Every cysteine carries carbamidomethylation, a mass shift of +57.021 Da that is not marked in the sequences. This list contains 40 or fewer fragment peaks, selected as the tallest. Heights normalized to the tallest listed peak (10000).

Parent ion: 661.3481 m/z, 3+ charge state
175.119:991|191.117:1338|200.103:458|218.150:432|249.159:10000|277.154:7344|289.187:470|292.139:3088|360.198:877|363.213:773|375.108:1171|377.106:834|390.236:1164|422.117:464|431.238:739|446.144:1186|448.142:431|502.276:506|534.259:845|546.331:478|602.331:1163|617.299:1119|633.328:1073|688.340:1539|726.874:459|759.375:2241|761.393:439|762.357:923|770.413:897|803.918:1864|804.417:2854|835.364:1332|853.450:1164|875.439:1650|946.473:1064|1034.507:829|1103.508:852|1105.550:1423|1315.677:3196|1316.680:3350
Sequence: YLVPGHPIAGSEQSGVTAAK
Confidence: almost certain, 99%
Formula: C88H140N24O28
Theoretical neutral mass: 1981.0269 Da
Mass error: -2.2 ppm
Share of listed intensity explained: 61%
Cleavages seen: 10 of 19
Neutral mass: 1981.022 Da
Order taken from the database: Y1-L2, P4-G5, P7-I8, G10-S14, G15-V16, A19-K20
Interpreted peaks:
m/z 218.150: y2+
m/z 249.159: a2+
m/z 277.154: b2+
m/z 289.187: y3+
m/z 292.139: PGH internal
m/z 390.236: y4+
m/z 502.276: PGHPI internal
m/z 546.331: y6+
m/z 726.874: y15++
m/z 803.918: y17++
m/z 804.417: y17++ isotope
m/z 853.450: y18++
m/z 1034.507: y11+
m/z 1105.550: y12+
m/z 1315.677: y14+
m/z 1316.680: y14+ isotope

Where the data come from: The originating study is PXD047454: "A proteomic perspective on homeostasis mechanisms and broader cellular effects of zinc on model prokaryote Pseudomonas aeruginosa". The sample was prepared from Pseudomonas aeruginosa PAO1. The sample: material: cells; medium: M9 minimal medium; time: 16 h (mid-log phase). Protease used: trypsin. The mass spectrometer used for acquisition was Q Exactive.